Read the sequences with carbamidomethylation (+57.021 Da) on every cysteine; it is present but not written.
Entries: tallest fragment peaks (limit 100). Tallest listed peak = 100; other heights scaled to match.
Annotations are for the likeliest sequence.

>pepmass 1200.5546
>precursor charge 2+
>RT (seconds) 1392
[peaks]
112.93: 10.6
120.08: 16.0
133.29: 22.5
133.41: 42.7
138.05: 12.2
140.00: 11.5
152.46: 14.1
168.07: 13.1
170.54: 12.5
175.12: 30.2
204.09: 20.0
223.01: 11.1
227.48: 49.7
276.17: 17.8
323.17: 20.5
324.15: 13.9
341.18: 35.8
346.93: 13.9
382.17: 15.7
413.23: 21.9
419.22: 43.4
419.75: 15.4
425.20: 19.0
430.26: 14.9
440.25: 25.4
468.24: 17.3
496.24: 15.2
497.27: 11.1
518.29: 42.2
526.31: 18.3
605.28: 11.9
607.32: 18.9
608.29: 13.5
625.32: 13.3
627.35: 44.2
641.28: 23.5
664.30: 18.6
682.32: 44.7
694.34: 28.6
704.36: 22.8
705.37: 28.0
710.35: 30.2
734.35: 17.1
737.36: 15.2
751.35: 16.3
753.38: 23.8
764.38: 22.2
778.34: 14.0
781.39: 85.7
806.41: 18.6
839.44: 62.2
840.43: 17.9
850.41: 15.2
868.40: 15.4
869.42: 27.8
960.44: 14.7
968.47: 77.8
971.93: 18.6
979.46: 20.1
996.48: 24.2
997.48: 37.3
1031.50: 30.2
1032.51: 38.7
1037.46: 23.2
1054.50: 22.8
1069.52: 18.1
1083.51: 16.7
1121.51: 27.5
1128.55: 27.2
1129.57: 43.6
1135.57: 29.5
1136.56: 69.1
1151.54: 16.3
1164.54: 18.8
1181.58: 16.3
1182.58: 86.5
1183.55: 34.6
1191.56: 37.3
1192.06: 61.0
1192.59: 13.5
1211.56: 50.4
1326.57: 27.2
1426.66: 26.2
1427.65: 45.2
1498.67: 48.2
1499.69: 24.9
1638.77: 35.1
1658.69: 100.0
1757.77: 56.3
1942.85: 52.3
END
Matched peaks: y1 +R 175.12; y2 +T 276.17; y3 +H 413.23; y4 +L 526.31; y5 +T 627.35; y7 +PD 839.44; y8 +E 968.47; y9 +D 1083.51; y10 +Q 1211.56; y11 +D 1326.57; y12 +T 1427.65; y13 +A 1498.67; y14 +C 1658.69; y15 +V 1757.77; y17 +GQ 1942.85; y17 2+ 971.93; b4-H2O 341.18; b5-H2O 440.25; b6-H2O 497.27; b7-H2O 625.32; precursor-H2O 2+ 1191.56; precursor-NH3 2+ 1192.06
Suggested sequence: VGTTVGQVCATDQDEPDTLHTR
Assignment confidence: high, 99%
Modified residues: only the fixed ones; Formula: C97H158N30O39S; Mass error: -3.2 ppm; Share of listed intensity explained: 34%; Bond coverage: 15 of 21; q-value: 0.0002; Neutral mass: 2399.095 Da; Order not shown by the fragments: V1-V5, G6-Q7, P16-D17

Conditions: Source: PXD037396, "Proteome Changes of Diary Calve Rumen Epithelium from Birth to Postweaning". Origin (species): Bos taurus. The protease used was trypsin. Instrument and fragmentation method: Q Exactive HF, HCD.